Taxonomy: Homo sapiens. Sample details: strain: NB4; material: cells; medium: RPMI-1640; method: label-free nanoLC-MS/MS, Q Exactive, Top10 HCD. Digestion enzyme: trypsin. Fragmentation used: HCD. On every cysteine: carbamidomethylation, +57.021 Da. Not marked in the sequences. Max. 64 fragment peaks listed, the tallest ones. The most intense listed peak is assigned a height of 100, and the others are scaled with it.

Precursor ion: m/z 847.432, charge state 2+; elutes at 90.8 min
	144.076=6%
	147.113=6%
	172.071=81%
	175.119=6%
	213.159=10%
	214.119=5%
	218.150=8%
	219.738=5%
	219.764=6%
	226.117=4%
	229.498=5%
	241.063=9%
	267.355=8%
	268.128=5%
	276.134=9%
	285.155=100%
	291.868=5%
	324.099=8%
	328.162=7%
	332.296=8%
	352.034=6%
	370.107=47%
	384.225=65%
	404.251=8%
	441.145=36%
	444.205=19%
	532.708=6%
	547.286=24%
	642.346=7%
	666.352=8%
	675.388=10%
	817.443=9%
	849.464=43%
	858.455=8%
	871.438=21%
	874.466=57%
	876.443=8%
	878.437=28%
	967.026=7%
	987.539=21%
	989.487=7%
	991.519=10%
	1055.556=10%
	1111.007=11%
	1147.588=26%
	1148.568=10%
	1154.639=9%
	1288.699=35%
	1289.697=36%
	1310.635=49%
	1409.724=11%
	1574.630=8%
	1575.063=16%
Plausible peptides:
- [+43.0058]-QIVYCIGGENLSVAK (confidence 99%)
Modifications: carbamylation on the N-terminus; Theoretical neutral mass: 1692.8505 Da; Share of listed intensity explained: 50%; Protein match: 26S proteasome non-ATPase regulatory subunit 5 (PSMD5, Q16401); Location: 129-143; Order not shown by the fragments: G8-L11, S12-V13
Matched peaks: 144.076 [a1]; 147.113 [y1]; 172.071 [b1]; 213.159 [int(IV)]; 218.150 [y2]; 268.128 [b2-NH3]; 285.155 [b2]; 384.225 [b3]; 404.251 [y4]; 547.286 [b4]; 817.443 [y8]; 874.466 [y9]; 987.539 [y10]; 1147.588 [y11]; 1310.635 [y12]; 1409.724 [y13]